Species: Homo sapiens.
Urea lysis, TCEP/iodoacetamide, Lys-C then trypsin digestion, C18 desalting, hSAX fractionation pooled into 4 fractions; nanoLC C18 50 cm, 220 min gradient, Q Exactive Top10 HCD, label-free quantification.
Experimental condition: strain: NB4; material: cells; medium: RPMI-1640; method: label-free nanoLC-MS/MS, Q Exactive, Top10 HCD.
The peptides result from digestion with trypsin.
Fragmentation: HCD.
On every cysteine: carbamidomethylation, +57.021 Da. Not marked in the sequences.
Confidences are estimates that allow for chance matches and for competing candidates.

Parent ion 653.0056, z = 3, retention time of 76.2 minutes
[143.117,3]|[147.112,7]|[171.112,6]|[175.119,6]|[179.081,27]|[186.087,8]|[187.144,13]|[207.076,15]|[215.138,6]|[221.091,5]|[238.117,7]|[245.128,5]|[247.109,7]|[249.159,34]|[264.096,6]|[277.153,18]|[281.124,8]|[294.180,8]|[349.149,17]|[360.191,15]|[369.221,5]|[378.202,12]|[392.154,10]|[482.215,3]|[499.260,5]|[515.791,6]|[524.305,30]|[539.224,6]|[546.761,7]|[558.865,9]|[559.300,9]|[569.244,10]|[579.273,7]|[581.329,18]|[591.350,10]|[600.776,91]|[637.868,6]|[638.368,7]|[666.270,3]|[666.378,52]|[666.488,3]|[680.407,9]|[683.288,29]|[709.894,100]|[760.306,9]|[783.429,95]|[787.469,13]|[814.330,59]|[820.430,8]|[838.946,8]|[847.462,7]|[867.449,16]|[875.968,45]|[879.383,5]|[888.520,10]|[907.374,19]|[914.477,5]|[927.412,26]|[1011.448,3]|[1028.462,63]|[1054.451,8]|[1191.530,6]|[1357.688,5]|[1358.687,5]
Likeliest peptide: (carb)-YGQFSGLNPGGRPITPPR [almost certain]
Calculated mass: 1955.9966 Da; Mass error: -0.8 ppm; Bonds covered: 11 of 17; Protein match: Serine/threonine-protein phosphatase PP1-alpha catalytic subunit (PPP1CA, P62136); Taxon: Homo sapiens; Precursor neutral mass: 1955.995 Da; Order not shown by the fragments: P9-R12, P13-T15
Interpreted peaks: 143.117 [int GL-CO], 171.112 [int GL], 175.119 [y1], 179.081 [a1], 186.087 [int GQ], 187.144 [int IT-CO], 207.076 [b1], 215.138 [int IT], 264.096 [b2], 369.221 [y3], 392.154 [b3], 515.791 [y10-NH3(2+)], 524.305 [y10(2+)], 539.224 [b4], 581.329 [y11(2+)], 637.868 [y12(2+)], 638.368 [y12(2+) iso1], 666.378 [y13(2+)], 680.407 [y6], 709.894 [y14(2+)], 783.429 [y15(2+)], 838.946 [y16-NH3(2+)], 847.462 [y16(2+)], 867.449 [y17-NH3(2+)], 875.968 [y17(2+)]